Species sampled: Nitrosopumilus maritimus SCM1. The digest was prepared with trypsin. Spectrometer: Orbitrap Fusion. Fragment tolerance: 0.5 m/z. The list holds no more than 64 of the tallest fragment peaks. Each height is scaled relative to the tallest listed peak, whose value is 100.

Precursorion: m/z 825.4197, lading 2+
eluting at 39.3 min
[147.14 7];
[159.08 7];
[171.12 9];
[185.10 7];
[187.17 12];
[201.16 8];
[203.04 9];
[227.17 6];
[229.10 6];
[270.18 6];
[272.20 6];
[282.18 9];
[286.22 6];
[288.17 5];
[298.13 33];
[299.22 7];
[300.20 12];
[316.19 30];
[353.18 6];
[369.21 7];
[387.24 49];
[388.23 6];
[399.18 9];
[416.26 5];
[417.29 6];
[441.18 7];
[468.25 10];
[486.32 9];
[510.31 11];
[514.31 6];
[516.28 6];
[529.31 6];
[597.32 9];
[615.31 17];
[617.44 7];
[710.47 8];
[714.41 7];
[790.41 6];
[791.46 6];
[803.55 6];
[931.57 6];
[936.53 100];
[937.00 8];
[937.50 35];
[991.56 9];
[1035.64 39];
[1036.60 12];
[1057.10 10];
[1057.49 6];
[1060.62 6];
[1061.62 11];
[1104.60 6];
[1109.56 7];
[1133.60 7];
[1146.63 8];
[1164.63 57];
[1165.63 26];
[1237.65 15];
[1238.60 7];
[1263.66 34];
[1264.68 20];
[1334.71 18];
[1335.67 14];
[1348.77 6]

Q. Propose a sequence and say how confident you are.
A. DSIAVEVPESLSEFK
Confidence in the match: secure, 99%

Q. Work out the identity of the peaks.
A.
m/z 147.14: y1 +K
m/z 510.31: y4 +SEF
m/z 710.47: y6 +SL
m/z 936.53: y8 +PE
m/z 1035.64: y9 +V
m/z 1164.63: y10 +E
m/z 1263.66: y11 +V
m/z 1334.71: y12 +A
m/z 203.04: b2 +DS
m/z 316.19: b3 +I
m/z 387.24: b4 +A
m/z 486.32: b5 +V
m/z 615.31: b6 +E
m/z 714.41: b7 +V
m/z 1146.63: y10-H2O
m/z 185.10: b2-H2O
m/z 298.13: b3-H2O
m/z 369.21: b4-H2O
m/z 468.25: b5-H2O
m/z 597.32: b6-H2O
m/z 288.17: a3
m/z 388.23: b4 13C
m/z 1036.60: y9 13C
m/z 1165.63: y10 13C
m/z 1264.68: y11 13C
m/z 1335.67: y12 13C

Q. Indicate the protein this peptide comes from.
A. Valine--tRNA ligase (Nmar_1477, A9A4R9), residues 747 to 761.

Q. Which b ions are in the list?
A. b2, b3, b4, b5, b6 and b7.

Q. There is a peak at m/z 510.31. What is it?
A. Ion: y4. m/z: 510.31. Corresponds to the last 4 residues (SEFK), charge 1+.

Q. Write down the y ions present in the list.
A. y1, y4, y6, y8, y9, y10, y11 and y12.